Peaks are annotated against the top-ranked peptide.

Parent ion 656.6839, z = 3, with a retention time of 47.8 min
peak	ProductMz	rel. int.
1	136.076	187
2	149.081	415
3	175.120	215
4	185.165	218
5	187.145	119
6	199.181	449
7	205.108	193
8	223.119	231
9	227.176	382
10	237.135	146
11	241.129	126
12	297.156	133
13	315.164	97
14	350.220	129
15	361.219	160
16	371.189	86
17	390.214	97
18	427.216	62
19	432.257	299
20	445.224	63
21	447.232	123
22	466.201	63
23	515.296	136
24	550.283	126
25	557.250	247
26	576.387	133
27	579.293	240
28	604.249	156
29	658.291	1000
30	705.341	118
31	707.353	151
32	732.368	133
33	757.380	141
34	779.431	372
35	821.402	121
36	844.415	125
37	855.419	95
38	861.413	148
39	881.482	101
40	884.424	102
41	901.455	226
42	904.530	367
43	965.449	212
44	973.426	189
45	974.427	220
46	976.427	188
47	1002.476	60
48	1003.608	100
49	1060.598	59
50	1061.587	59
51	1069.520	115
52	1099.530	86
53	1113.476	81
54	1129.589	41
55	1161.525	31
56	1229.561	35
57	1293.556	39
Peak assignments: 175.12 y1, 361.22 y3, 432.26 y4, 579.29 y5, 707.35 y6, 821.40 y7, 965.45 y9, 227.18 b2, 576.39 b5, 904.53 b8, 1003.61 b9, 515.30 y5-64, 901.46 y9-64, 1161.53 y11-17, 199.18 a2, 350.22 int(IVH)
Sequence: ILIVHVDNVGSNQM[Oxidation]ASVR (99%)
Modifications: oxidation on M14 | Precursor error: +2.0 ppm | Intensity explained: 34% | Protein: 60S acidic ribosomal protein P0 (PF3D7_1130200, Q8II61) | Species: Plasmodium falciparum | Measured neutral mass: 1967.030 Da | Stretches of unproven order: I3-H5, V6-N8, G10-S11, S16-V17

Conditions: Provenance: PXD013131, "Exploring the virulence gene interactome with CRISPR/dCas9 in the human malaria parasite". Origin (species): Plasmodium falciparum 3D7. Experimental condition: strain: 3D7. The protease here was trypsin. Acquisition: HCD on Q Exactive HF-X.